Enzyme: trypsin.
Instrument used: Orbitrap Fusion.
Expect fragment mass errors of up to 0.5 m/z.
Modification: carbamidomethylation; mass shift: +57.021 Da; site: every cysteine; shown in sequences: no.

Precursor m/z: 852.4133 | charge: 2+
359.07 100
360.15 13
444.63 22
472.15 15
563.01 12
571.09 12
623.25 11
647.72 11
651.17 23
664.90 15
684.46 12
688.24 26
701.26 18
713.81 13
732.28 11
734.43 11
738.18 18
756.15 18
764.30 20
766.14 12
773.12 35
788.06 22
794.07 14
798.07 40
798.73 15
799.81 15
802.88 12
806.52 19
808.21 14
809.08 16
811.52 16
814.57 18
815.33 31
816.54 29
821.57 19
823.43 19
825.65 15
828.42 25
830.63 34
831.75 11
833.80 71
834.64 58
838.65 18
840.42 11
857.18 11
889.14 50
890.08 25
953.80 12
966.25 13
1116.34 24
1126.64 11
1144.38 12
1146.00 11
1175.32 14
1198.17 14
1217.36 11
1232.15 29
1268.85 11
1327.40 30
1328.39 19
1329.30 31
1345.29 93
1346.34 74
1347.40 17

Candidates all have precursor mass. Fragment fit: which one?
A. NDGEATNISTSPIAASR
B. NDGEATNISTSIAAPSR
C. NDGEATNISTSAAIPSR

Choice C, NDGEATNISTSAAIPSR.

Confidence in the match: very high, 99%
Fragment annotation:
359.07,y3 +PSR
472.15,y4 +I
701.26,y7 +SAA
889.14,y9 +ST
1116.34,y11 +NI
1217.36,y12 +T
815.33,b8
1232.15,b13
1345.29,b14 +I
571.09,b6-NH3
798.07,b8-NH3
1327.40,b14-H2O
360.15,y3 13C
890.08,y9 13C
1346.34,b14 13C